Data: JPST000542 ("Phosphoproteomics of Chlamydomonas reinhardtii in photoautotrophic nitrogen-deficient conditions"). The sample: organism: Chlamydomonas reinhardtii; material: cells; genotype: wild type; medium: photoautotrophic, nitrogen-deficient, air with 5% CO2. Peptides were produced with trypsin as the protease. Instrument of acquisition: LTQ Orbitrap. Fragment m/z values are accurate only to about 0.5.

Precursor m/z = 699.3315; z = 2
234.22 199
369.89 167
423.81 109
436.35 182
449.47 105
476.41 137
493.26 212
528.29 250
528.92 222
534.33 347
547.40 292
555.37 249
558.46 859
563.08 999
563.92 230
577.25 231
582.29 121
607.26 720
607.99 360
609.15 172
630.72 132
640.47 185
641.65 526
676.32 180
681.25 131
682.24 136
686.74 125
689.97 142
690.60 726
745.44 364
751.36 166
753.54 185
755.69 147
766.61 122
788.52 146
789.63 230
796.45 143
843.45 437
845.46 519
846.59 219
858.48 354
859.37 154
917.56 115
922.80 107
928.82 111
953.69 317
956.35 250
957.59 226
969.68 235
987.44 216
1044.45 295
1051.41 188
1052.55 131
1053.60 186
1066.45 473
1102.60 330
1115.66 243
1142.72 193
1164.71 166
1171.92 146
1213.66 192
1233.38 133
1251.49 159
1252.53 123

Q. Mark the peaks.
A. 558.46 (y11-98^2+), 690.60 (parent-18^2+), 607.26 (y11^2+), 1066.45 (b11-98), 843.45 (y7), 745.44 (y7-98), 858.48 (y8-98), 953.69 (b10-98), 1044.45 (y10-98), 547.40 (y5), 956.35 (y8), 555.37 (b6), 1115.66 (y11-98), 987.44 (y9-98), 234.22 (y2), 1142.72 (y10), 1213.66 (y11), 1051.41 (b10), 753.54 (b8-98), 676.32 (y6), 1164.71 (b11), 1251.49 (b12), 859.37 (y8-98 isotope), 476.41 (y4), 1052.55 (b10 isotope), 1252.53 (b12 isotope)

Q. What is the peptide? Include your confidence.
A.
#1 LAAGELS[Phospho]EAELSK (99%)

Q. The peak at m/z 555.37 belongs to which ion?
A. The peak at m/z 555.37 is assigned to b6, which represents the first 6 residues (LAAGEL), charge 1+.